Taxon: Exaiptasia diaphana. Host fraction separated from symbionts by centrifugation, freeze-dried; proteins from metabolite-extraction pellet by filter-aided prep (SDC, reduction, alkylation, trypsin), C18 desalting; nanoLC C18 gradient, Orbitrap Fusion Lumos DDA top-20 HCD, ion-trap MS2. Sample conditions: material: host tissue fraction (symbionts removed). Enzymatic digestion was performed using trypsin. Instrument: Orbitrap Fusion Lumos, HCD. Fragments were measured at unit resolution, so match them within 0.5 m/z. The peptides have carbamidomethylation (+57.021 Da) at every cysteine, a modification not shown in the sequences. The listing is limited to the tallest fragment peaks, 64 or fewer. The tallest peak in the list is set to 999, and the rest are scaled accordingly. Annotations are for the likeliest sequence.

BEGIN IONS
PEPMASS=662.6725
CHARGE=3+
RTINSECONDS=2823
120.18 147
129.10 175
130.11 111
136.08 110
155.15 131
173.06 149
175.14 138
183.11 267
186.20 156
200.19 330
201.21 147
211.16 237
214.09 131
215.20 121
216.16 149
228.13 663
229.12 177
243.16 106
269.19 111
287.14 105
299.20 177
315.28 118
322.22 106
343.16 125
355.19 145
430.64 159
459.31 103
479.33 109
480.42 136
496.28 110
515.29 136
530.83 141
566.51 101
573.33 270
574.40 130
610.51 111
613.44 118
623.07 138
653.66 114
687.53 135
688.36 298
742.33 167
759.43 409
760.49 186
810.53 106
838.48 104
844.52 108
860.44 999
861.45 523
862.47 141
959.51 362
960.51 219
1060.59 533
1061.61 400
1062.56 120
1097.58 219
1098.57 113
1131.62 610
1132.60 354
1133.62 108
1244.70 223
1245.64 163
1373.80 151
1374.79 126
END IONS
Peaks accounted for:
ion	m/z
y1 +R	175.14
y2 +F	322.22
y3 +H	459.31
y4 +N	573.33
y4++	287.14
y5 +D	688.36
y6 +A	759.43
y7 +T	860.44
y8 +V	959.51
y8++	480.42
y9 +T	1060.59
y9++	530.83
y10 +A	1131.62
y10++	566.51
y11 +L	1244.70
y11++	623.07
y12 +E	1373.80
y12++	687.53
y15++ +TNV	844.52
b2 +LN	228.13
b3 +A	299.20
b6 +TNV	613.44
b2-NH3	211.16
b5-H2O	496.28
b8-NH3	838.48
a2	200.19
b7 or y6-NH3	742.33
immonium F	120.18
y4 iso1	574.40
y6 iso1	760.49
y7 iso1	861.45
y8 iso1	960.51
y9 iso1	1061.61
y10 iso1	1132.60
y11 iso1	1245.64
y12 iso1	1374.79
Rank 1: LNATNVELATVTADNHFR (99%)
Modifications: none
Elemental formula: C85H136N26O29
Calculated mass: 1984.9967 Da
Intensity explained: 70%
Backbone bonds with an ion: 14 of 17
Measured neutral mass: 1984.996 Da